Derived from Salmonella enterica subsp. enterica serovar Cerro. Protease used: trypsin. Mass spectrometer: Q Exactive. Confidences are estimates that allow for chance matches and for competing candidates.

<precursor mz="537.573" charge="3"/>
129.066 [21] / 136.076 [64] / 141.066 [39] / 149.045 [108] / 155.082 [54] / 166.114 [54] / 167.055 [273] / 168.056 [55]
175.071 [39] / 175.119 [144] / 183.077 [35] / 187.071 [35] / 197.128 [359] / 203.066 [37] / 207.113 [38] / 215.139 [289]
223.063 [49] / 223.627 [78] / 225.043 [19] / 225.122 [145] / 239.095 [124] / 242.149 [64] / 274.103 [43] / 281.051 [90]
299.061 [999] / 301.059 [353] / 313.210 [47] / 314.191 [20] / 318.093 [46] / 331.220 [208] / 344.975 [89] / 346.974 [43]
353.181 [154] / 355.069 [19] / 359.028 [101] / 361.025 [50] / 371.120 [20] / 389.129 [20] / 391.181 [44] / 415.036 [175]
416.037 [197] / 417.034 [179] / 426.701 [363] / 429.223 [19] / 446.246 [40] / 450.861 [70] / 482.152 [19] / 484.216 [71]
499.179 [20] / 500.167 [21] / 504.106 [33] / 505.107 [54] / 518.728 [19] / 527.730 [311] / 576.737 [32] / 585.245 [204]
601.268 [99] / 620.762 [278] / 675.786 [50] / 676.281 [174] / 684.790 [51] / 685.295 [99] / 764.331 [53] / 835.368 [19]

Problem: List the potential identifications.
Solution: ELQADSDAYGDDRR
Match probability: 0.99

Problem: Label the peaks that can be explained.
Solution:
175.12	y_1
331.22	y_2
166.11	y_2(2+)
446.25	y_3
223.63	y_3(2+)
391.18	y_6(2+)
426.70	y_7(2+)
484.22	y_8(2+)
527.73	y_9(2+)
585.25	y_10(2+)
620.76	y_11(2+)
684.79	y_12(2+)
313.21	y_2-H2O
314.19	y_2-NH3
429.22	y_3-NH3
601.27	y_5-NH3
764.33	y_6-NH3
835.37	y_7-NH3
518.73	y_9-H2O(2+)
576.74	y_10-NH3(2+)
675.79	y_12-H2O(2+)
676.28	y_12-NH3(2+)
225.12	b_2-H2O
353.18	b_3-H2O
215.14	a_2
175.07	int DS-CO
187.07	int AD
203.07	int DS
242.15	int LQ
274.10	int ADS
318.09	int DSD
389.13	int ADSD
136.08	imm Y

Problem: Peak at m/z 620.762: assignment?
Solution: The peak at m/z 620.762 is assigned to y_11(2+), which represents the last 11 residues (ADSDAYGDDRR), charge 2+.

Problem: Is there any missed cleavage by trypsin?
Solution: 1 altogether: after R13.